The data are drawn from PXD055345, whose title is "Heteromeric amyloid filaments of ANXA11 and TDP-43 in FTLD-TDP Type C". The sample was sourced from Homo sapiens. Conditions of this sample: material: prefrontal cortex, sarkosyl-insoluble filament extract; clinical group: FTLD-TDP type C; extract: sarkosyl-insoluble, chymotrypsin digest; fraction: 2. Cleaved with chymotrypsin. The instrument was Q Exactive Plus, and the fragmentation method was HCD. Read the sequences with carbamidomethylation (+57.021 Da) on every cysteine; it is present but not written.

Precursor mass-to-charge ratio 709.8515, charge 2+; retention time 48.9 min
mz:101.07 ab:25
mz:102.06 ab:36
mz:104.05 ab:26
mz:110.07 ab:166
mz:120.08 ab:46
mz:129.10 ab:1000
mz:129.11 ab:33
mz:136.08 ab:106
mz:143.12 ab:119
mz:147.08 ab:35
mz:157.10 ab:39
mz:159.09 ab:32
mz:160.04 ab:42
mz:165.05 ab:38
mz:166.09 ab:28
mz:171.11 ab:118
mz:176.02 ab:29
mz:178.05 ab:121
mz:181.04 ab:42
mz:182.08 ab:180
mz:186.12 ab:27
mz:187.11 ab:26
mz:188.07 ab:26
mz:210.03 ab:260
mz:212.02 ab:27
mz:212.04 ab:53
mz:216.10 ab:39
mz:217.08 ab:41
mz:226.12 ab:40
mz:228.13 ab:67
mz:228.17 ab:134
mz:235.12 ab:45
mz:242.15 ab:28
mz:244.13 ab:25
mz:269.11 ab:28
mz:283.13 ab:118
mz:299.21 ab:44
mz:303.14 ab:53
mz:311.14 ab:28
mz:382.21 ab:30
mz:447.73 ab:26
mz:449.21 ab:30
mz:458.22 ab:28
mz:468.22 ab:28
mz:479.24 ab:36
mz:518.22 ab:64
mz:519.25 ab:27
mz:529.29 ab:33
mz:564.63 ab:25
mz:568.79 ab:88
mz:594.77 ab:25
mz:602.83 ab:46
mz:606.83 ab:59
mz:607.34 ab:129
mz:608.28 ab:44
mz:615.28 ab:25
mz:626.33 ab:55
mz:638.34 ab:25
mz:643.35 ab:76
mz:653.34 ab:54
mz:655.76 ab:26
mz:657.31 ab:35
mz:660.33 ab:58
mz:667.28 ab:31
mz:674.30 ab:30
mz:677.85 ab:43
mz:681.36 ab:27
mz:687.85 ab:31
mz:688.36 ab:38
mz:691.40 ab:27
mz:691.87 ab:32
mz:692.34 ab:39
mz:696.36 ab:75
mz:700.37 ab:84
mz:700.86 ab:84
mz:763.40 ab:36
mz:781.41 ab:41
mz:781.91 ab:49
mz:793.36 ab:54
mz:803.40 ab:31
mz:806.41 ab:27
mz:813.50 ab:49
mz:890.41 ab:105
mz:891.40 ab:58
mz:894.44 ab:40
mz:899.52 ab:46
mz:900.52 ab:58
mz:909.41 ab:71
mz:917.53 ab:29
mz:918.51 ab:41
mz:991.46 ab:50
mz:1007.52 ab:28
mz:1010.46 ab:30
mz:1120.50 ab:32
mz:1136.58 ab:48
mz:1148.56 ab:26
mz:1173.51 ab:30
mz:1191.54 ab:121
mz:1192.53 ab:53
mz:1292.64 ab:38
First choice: VKATEPHMLETY, almost certain, 99%
Theoretical neutral mass: 1417.6912 Da
Mass error: -1.9 ppm
Matched intensity: 28%
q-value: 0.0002
Labelled peaks: 182.08 y(1); 110.07 H immonium; 228.17 b(2); 1191.54 y(10); 283.13 y(2); 136.08 Y immonium; 890.41 y(7); 568.79 b(10)++; 700.86 parent-H2O++; 660.33 y(11)++; 793.36 y(6); 1136.58 b(10); 608.28 int PHMLE; 299.21 b(3); 894.44 b(8); 102.06 E immonium; 763.40 b(7); 479.24 int PHML; 529.29 b(5); 1120.50 y(9); 382.21 b(7)++; 1173.51 y(10)-H2O; 1007.52 b(9); 104.05 M immonium; 447.73 b(8)++